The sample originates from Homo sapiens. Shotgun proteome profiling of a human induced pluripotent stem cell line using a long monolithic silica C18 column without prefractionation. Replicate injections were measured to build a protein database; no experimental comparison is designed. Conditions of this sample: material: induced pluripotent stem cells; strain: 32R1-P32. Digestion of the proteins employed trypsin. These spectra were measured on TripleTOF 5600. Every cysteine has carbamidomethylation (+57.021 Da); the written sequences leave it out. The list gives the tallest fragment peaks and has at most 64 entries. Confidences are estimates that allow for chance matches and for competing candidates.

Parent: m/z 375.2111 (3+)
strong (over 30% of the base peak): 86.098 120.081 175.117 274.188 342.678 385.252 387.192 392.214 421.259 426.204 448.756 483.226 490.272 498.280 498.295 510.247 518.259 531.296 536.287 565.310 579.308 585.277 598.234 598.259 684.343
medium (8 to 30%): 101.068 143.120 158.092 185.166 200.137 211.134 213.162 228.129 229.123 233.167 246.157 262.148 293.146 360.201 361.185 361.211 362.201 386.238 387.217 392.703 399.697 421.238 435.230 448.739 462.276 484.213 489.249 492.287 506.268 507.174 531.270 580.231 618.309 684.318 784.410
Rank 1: GAVIVVSHDAR, near certain
Modified residues: none
Chemical formula: C48H82N16O15
Matched intensity: 25%
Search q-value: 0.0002
Protein: ATP-binding cassette sub-family F member 1 (ABCF1, Q8NE71)
Taxon: Homo sapiens
Assigned peaks: 86.098: immonium L/I, 158.092: y(1)-NH3, 175.117: y(1), 200.137: a(3), 246.157: y(2), 293.146: y(5)^2, 342.678: y(6)^2, 361.185: y(3), 392.214: y(7)^2, 448.756: y(8)^2, 498.280: y(9)^2, 585.277: y(5), 684.343: y(6)